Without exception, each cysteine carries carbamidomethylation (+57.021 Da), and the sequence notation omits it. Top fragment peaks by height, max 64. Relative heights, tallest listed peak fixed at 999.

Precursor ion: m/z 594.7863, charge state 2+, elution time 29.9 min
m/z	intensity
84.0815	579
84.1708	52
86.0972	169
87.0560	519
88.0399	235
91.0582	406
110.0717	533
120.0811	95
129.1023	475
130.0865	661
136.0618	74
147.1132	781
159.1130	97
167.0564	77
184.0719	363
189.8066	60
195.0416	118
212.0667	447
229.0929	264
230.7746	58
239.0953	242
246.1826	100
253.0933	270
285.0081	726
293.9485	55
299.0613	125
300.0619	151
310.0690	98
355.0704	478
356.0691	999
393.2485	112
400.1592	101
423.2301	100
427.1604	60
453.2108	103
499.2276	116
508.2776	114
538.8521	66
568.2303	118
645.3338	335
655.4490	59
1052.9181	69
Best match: NNDTVHDFVK
P(correct): 0.99
Alternative assignments: none close
Modifications: none | Calculated monoisotopic mass: 1187.5571 Da | Precursor mass error: +0.8 ppm | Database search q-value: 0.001 | Measured neutral mass: 1187.558 Da | Order not shown by the fragments: T4-V5
Peak annotations:
- 147.1132: y1
- 246.1826: y2
- 393.2485: y3
- 508.2776: y4
- 645.3338: y5
- 423.2301: y7^2+
- 229.0929: b2
- 129.1023: y1-H2O
- 130.0865: y1-NH3
- 212.0667: b2-NH3
- 427.1604: b4-H2O
- 87.0560: a1
- 400.1592: HDF internal
- 453.2108: DTVH internal
- 499.2276: VHDF internal
- 84.0815: imm K-NH3
- 88.0399: imm D
- 110.0717: imm H
- 120.0811: imm F

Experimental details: Phosphopeptide enrichment by HAMMOC; proteomics LC-MS/MS processed with MaxQuant. The sample was digested using trypsin.